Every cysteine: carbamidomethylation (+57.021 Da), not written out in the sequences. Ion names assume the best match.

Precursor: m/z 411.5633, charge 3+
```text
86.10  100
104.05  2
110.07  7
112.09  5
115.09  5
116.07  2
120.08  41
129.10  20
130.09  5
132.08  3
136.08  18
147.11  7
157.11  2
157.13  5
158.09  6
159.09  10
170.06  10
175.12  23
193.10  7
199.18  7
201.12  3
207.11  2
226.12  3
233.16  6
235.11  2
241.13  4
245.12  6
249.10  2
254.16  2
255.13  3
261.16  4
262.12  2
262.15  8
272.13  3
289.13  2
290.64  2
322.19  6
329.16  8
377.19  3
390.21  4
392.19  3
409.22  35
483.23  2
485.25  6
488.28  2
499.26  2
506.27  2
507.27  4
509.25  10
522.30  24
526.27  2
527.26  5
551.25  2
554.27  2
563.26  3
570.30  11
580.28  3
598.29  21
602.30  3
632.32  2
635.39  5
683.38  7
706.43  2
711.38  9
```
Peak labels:
175.12  y1
262.15  y2
409.22  y3
522.30  y4
635.39  y5
706.43  y6
272.13  b2
329.16  b3
527.26  b5
598.29  b6
711.38  b7
157.11  y1-H2O
158.09  y1-NH3
245.12  y2-NH3
392.19  y3-NH3
509.25  b5-H2O
255.13  b5-H2O++
580.28  b6-H2O
290.64  b6-H2O++
499.26  a5
570.30  a6
683.38  a7
207.11  FS-CO internal
235.11  FS internal
86.10  L/I immonium
112.09  R-NH3 immonium
120.08  F immonium
Likeliest peptide: RDGPTALIFSR
Confidence: confident
Lower-ranked matches: none in contention
Share of listed intensity explained: 66%
Backbone bonds with an ion: 8 of 10
Protein: Transketolase (tktA, B6EMW0)
Location: 511-521
Protein's organism: Aliivibrio salmonicida
Neutral mass: 1231.668 Da

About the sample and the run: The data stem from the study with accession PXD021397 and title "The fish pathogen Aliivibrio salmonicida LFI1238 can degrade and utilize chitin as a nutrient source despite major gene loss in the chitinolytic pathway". Sample source (organism): Aliivibrio salmonicida LFI1238. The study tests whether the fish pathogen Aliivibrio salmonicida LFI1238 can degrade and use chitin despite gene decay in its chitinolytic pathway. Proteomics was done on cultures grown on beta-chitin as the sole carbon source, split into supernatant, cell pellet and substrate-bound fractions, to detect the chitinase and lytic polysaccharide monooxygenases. Sample details: strain: LFI1238; medium: minimal medium with 1% beta-chitin as sole carbon source; time: mid-exponential phase. Digestion: trypsin. These are HCD spectra acquired on Q Exactive.